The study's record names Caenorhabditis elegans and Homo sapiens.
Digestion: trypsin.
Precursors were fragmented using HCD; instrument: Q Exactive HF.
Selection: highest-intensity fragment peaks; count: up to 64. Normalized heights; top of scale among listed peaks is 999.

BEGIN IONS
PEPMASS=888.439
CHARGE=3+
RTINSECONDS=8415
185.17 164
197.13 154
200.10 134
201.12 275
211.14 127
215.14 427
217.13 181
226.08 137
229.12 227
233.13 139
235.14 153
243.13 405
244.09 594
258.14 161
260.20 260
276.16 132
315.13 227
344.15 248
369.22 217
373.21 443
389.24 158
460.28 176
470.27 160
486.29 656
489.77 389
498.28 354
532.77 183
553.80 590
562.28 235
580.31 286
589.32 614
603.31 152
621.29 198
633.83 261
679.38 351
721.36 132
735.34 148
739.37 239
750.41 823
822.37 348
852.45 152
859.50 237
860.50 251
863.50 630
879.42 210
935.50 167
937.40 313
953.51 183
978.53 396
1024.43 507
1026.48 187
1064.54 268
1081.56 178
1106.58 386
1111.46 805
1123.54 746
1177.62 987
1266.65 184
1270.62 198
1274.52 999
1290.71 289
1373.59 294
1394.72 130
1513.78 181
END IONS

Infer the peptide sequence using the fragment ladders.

At charge 3+, a precursor m/z of 888.439 gives a neutral mass of 2662.295 Da.

Take water plus a proton (19.018) as the start and read the y series from the C-terminus:
y2 260.20: +241.18 = a gap that may be K + L/I (this step gives no order)
y3 389.24: +129.04 = E
y4 460.28: +71.04 = A
y6 735.34: +275.06 = a gap that may be C(+57.02) + D (this step gives no order)
y7 822.37: +87.03 = S
y8 937.40: +115.03 = D
y9 1024.43: +87.03 = S
y10 1111.46: +87.03 = S
y11 1274.52: +163.06 = Y
y12 1373.59: +99.07 = V
What remains between the final y ion and the whole peptide (MH+)? 1289.71 = a gap, not read here

b series from the N-terminal end, starting value H+ (1.007):
b2 215.14: +214.13 = a gap that may be L/I + T (this step gives no order)
b? 580.31: +365.17 = a gap, not read here
b? 679.38: +99.07 = V
b? 750.41: +71.03 = A
b? 863.50: +113.09 = L/I
b? 978.53: +115.03 = D
b? 1106.58: +128.05 = Q
b? 1177.62: +71.04 = A
b? 1290.71: +113.09 = L/I

From these steps alone: {214.13}{365.17}VALDQALVYSSDS{275.06}AE{241.18}. Each L may be isoleucine.

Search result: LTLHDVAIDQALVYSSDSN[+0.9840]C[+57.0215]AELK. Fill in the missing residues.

Gap 214.13 -> LT (214.132)
Gap 365.17 -> LHD (365.170)
Gap 275.06 -> N[+0.9840]C[+57.0215] (275.058)
Gap 241.18 -> LK (241.179)
The peptide's calculated mass is 2662.280 Da.

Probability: 95%
Matched peaks:
mz,ion
197.13,b2-H2O
200.10,int QA
201.12,int ID-CO
215.14,b2
229.12,int ID
243.13,int EL
244.09,int DQ
260.20,y2
315.13,int DQA
389.24,y3
460.28,y4
489.77,b9++
553.80,b10++
580.31,b5
589.32,b11++
679.38,b6
735.34,y6
750.41,b7
822.37,y7
863.50,b8
937.40,y8
978.53,b9
1024.43,y9
1106.58,b10
1111.46,y10
1177.62,b11
1274.52,y11
1290.71,b12
1373.59,y12